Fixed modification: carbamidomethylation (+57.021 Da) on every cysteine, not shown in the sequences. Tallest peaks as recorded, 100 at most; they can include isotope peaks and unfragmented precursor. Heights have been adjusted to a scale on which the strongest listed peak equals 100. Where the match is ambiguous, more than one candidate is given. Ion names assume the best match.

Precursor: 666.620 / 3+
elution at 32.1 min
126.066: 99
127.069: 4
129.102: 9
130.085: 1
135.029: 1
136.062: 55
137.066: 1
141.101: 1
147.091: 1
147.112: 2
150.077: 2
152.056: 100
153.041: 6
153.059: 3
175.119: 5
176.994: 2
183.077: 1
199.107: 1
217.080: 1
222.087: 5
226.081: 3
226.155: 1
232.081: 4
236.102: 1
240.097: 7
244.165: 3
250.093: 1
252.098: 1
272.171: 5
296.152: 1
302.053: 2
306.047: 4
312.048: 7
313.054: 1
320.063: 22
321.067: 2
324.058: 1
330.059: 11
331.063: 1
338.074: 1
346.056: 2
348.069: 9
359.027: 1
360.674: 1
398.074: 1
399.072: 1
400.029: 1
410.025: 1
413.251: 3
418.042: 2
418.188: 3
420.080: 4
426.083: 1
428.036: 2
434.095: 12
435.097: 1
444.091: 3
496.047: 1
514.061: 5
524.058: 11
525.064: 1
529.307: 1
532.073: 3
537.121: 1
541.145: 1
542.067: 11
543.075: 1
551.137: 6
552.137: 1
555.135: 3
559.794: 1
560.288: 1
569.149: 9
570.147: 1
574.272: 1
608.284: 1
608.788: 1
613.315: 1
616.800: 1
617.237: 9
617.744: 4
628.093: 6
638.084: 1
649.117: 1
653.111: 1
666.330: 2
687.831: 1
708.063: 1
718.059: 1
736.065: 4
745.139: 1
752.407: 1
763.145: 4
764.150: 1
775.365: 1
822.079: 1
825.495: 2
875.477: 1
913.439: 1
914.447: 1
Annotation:
  175.12 y1
  272.17 y2
  529.31 y4
  825.50 y7
  413.25 y7++
  687.83 y12++
  183.08 b2-NH3
Possible peptides:
1. AQS[+79.9663]PCFGDDDPAKKEPR 90%
Modified residues: phosphorylation on S3 | Formula: C80H125N24O32PS | Calculated mass: 1996.8350 Da | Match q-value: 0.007 | Source protein: Secernin-1 (Scrn1, Q9CZC8) | Location: 320-336 | Observed mass: 1996.838 Da

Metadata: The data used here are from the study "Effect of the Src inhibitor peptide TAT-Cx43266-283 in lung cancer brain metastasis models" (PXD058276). This one is from Mus musculus. Conditions of this sample: extract: phosphopeptides (titanium dioxide enrichment). Digestion: trypsin. Data acquired on Q Exactive.